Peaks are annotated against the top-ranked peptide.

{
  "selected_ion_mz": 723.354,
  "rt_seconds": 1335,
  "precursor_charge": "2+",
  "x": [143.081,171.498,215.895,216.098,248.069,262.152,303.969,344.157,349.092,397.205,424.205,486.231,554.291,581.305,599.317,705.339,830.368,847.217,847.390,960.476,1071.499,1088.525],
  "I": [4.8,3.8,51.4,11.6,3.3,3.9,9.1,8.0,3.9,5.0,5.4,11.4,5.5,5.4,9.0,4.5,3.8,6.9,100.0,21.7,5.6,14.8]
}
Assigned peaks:
143.08,b2
216.10,int(SQ)
262.15,y2
344.16,int(SQQ)
424.21,y8 2+
486.23,b5
581.31,b6-H2O
599.32,b6
830.37,y8-NH3
847.39,y8
960.48,y9
1071.50,y10-NH3
1088.53,y10
Call: AASQQLPNSSEASR
Conf.: 90%
Formula: C57H96N20O24
Calculated monoisotopic mass: 1444.6906 Da
Cleavages seen: 5 of 13
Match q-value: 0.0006
Observed mass: 1444.693 Da
Order not shown by the fragments: S3-Q4, P7-A12, S13-R14

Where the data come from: Source organism: Bos taurus. Recorded for this sample: material: hypothalamic arcuate nucleus. The protease used was trypsin. Spectra from Q Exactive HF, fragmentation method HCD.